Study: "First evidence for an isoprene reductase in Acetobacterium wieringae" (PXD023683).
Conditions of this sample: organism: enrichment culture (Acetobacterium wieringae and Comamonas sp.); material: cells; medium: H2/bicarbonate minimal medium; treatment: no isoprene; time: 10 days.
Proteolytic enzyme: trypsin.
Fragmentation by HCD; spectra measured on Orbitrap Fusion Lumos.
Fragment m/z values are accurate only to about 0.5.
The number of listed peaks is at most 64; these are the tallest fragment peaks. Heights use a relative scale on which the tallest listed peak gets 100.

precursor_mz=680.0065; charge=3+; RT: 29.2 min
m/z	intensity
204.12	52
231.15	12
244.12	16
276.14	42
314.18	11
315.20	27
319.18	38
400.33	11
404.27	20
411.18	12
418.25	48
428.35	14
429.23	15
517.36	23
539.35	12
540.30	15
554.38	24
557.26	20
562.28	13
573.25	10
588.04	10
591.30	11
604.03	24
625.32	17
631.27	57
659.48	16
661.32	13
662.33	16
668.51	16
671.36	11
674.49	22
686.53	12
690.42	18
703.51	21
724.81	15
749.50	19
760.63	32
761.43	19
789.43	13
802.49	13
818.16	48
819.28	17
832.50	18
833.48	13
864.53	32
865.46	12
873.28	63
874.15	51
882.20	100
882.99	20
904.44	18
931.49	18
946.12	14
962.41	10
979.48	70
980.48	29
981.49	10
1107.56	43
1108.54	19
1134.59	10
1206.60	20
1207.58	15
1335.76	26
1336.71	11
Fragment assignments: y2 at 204.12; y3 at 319.18; y4 at 418.25; y5 at 517.36; y7 at 749.50; y8 at 864.53; y9 at 979.48; y10 at 1107.56; y10^2 at 554.38; y11 at 1206.60; y11^2 at 604.03; y12 at 1335.76; y12^2 at 668.51; y13^2 at 724.81; y14^2 at 760.63; y15^2 at 818.16; y16^2 at 882.20; y17^2 at 946.12; b2 at 276.14; b3 at 404.27; b6 at 703.51; b7 at 832.50; b8 at 931.49; b10^2 at 588.04; y9-17 at 962.41; y12-18^2 at 659.48; b5-17 at 573.25; a5 at 562.28; y17^3 or b17^3 at 631.27; y8 13C at 865.46; y9 13C at 980.48; y10 13C at 1108.54; y11 13C at 1207.58; y12 13C at 1336.71
Suggested sequence: FKQDAIEVKDDTMVVDGK - 90%
Modified residues: none
Elemental formula: C88H144N22O31S
Calculated monoisotopic mass: 2037.0089 Da
Precursor error: -5.5 ppm
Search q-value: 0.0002
Neutral mass: 2036.998 Da